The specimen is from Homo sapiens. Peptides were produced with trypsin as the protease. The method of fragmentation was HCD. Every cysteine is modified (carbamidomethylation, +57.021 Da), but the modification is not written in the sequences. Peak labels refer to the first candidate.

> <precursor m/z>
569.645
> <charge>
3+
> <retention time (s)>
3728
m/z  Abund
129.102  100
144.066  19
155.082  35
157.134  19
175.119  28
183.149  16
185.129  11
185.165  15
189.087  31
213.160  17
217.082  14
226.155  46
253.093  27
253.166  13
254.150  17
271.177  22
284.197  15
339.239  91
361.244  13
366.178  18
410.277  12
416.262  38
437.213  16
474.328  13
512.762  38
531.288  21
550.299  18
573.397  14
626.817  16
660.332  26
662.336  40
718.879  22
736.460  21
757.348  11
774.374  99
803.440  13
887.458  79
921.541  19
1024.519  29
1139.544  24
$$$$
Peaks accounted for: 157.134: int LA-CO, 175.119: y1+, 185.129: int LA, 185.165: int VL-CO, 213.160: int VL, 253.093: int DH, 253.166: b2-H2O+, 254.150: b2-NH3+, 271.177: b2+, 284.197: int VLA, 366.178: int IDH, 416.262: y3+, 437.213: int AIDH, 512.762: y8++, 531.288: y4+, 626.817: y10++, 660.332: y5+, 662.336: y11++, 718.879: y12++, 757.348: y6-NH3+, 774.374: y6+, 803.440: b7-NH3+, 887.458: y7+, 1024.519: y8+, 1139.544: y9+
Assignment: [Carbamyl]-KVLAIDHLNEDQLR (firm)
Modified residues: carbamylation on the N-terminus
Theoretical neutral mass: 1705.9111 Da
Explained intensity: 59%
Backbone bonds with an ion: 11 of 13
Species: Homo sapiens